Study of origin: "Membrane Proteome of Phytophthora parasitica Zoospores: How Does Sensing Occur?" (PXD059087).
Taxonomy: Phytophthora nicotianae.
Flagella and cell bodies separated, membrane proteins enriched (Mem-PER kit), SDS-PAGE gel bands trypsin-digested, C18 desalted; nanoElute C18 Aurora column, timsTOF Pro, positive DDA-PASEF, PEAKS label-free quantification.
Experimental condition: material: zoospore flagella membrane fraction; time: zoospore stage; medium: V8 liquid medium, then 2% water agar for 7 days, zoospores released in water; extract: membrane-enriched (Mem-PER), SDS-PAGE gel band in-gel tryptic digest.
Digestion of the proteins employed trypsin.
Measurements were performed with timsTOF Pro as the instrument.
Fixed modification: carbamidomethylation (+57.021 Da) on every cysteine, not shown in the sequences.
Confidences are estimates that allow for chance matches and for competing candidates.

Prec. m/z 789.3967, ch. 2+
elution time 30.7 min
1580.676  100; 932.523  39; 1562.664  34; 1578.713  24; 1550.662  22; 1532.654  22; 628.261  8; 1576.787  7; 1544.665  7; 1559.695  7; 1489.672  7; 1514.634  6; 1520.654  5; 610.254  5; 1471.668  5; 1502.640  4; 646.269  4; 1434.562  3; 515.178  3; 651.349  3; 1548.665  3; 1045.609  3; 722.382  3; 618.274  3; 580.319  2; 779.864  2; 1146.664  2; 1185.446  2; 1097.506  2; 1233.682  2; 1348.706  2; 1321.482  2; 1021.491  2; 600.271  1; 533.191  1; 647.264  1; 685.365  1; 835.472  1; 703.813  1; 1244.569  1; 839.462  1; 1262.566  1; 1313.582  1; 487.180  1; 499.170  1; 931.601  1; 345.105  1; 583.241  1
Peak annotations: b3 (345.11) | b5-18 (515.18) | b5 (533.19) | y5 (580.32) | a6 (618.27) | b6-18 (628.26) | b6 (646.27) | y6 (651.35) | y7 (722.38) | y8 (835.47) | y9 (932.52) | y10 (1045.61) | y11 (1146.66) | y12 (1233.68) | b13-17 (1313.58) | y13 (1348.71)
Peptide matches:
1. NDDSTLPLAANAFTK, very strong
Formula: C68H108N18O25
Calculated monoisotopic mass: 1576.7733 Da
Observed mass: 1576.779 Da